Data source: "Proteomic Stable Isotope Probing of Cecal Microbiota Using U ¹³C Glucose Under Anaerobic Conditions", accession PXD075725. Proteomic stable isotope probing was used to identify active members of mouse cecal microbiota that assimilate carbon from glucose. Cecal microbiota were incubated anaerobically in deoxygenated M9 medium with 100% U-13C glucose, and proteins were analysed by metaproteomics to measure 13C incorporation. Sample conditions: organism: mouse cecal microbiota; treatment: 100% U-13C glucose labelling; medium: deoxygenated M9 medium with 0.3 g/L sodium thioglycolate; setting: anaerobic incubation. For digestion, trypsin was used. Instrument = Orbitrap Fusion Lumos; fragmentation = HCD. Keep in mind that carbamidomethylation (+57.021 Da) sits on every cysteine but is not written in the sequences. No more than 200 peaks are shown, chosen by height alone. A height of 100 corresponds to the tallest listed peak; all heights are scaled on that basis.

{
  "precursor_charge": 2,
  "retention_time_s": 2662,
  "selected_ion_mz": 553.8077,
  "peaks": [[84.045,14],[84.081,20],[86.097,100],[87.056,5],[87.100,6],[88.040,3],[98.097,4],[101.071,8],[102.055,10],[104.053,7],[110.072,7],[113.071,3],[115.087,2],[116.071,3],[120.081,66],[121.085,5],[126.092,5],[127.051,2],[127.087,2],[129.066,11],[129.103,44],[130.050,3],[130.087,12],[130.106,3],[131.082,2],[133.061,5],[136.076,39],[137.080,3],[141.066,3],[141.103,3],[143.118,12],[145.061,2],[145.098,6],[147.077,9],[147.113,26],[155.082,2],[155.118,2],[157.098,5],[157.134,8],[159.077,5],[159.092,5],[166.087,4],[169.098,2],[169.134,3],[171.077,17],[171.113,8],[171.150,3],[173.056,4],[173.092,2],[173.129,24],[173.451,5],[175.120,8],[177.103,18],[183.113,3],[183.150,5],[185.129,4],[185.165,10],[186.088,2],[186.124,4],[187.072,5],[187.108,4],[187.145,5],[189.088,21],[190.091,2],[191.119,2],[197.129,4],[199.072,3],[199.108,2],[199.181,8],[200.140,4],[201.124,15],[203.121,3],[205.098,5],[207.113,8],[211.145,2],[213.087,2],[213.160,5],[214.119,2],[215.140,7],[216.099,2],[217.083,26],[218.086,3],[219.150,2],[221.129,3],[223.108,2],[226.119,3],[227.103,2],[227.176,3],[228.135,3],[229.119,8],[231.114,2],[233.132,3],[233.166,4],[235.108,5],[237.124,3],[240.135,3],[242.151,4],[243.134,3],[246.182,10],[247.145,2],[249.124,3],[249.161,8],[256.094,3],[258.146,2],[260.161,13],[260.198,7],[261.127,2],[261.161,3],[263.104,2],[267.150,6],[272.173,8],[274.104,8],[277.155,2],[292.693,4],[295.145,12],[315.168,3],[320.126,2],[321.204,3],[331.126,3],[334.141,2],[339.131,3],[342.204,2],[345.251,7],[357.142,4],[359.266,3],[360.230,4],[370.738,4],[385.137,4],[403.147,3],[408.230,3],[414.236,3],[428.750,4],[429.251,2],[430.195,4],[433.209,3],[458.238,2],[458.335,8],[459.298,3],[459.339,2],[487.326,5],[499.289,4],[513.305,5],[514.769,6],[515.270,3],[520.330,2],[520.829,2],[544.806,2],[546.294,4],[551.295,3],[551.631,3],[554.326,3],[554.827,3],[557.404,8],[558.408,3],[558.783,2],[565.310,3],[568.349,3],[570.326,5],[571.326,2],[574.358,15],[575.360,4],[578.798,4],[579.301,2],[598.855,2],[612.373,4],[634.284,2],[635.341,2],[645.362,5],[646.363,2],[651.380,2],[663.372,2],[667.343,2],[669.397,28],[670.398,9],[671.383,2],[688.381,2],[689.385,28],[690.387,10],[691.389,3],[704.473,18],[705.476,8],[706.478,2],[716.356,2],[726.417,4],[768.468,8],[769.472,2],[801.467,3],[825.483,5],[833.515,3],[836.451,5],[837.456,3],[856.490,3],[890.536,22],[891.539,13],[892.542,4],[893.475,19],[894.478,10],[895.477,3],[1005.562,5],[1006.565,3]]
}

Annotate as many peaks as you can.
imm. E-H2O	84.045
imm. K-NH3	84.081
imm. L/I	86.097
imm. L/I isotope	87.100
imm. D	88.040
imm. E	102.055
imm. F	120.081
imm. F isotope	121.085
y1-H2O	129.103
y1-NH3	130.087
y1-H2O isotope	130.106
y1	147.113
a2	189.088
a2 isotope	190.091
b2-H2O	199.072
b2	217.083
b2 isotope	218.086
y2	246.182
b3-H2O	256.094
b3	274.104
internal GEF	334.141
y3	345.251
internal FVL	360.230
b4-H2O	385.137
b4	403.147
internal GEFV	433.209
y4	458.335
internal FVLV	459.298
y4 isotope	459.339
parent-H2O^2+	544.806
y5	557.404
y5 isotope	558.408
y6	704.473
y6 isotope	705.476
y6 2nd isotope	706.478
y7	833.515
y8	890.536
y8 isotope	891.539
y8 2nd isotope	892.542
y9	1005.562
y9 isotope	1006.565

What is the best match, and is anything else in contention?
TDGEFVLVVK
ID confidence: near certain, 99%